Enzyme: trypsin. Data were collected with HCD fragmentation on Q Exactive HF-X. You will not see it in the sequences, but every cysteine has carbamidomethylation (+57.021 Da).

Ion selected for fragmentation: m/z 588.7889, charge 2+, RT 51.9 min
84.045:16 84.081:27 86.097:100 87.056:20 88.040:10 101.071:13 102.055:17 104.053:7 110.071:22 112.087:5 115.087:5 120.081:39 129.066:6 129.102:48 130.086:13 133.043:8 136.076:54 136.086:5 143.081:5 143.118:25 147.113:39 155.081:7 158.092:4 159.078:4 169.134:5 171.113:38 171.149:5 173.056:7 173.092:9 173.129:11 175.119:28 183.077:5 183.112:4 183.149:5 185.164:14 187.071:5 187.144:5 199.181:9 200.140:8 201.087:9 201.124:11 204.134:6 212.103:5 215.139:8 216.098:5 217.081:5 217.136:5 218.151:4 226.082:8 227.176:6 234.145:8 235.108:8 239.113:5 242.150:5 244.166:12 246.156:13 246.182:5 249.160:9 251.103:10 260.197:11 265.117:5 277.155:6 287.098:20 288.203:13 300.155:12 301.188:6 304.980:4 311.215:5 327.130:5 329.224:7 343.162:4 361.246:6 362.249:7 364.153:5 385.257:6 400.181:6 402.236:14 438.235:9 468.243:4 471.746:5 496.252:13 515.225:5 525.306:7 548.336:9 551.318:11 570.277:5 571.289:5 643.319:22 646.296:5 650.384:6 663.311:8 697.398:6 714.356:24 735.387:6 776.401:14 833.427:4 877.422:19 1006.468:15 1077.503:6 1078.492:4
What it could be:
- VAEYAFSYAR (prob. 99%)
Modifications: none | Molecular formula: C55H77N13O16 | Matched intensity: 31% | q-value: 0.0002 | Order not fixed by the main ion series: S7-Y8
Peak annotations:
imm. Y	136.076
imm. F	120.081
b2	171.113
y1	175.119
a2	143.118
y6	714.356
y5	643.319
y7	877.422
imm. E	102.055
imm. E-H2O	84.045
y8	1006.468
y2	246.156
y4	496.252
b3	300.155
b6-H2O	663.311
y9	1077.503
imm. R-NH3	112.087
int AEY	364.153
y1-NH3	158.092